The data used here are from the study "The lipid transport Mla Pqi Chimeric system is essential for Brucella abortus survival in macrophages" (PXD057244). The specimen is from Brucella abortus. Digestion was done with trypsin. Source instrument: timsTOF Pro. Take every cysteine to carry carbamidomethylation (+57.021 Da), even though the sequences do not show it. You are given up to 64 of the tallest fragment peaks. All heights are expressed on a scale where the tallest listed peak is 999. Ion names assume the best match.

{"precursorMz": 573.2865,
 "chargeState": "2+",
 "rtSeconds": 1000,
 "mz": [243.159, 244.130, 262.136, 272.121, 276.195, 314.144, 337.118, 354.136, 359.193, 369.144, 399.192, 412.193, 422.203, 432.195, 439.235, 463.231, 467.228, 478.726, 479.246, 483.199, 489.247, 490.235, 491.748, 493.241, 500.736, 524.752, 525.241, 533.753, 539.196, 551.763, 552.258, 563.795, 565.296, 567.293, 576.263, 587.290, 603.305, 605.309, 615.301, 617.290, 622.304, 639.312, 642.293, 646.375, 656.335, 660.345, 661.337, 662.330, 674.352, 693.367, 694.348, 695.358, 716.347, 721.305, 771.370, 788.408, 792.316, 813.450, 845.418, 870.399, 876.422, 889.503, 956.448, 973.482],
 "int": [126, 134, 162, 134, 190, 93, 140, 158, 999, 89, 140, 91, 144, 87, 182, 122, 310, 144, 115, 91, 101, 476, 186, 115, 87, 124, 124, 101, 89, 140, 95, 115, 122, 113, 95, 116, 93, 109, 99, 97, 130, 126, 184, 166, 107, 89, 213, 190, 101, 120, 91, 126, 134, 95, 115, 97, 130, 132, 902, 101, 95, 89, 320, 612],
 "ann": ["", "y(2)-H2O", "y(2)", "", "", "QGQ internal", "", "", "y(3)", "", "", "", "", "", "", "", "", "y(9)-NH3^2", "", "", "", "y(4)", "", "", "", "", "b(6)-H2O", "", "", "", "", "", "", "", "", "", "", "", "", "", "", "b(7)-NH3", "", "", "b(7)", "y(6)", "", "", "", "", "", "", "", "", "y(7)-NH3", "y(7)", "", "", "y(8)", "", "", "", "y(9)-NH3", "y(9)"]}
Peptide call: ATQGQGLMPDK
How sure: 99%
PTMs: none
Elemental formula: C47H80N14O17S
Bonds covered: 7 of 10
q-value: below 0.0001
From protein: S-(hydroxymethyl)glutathione dehydrogenase (BruAb1_0127, Q57FP2)
Taxon: Brucella abortus
Neutral mass: 1144.558 Da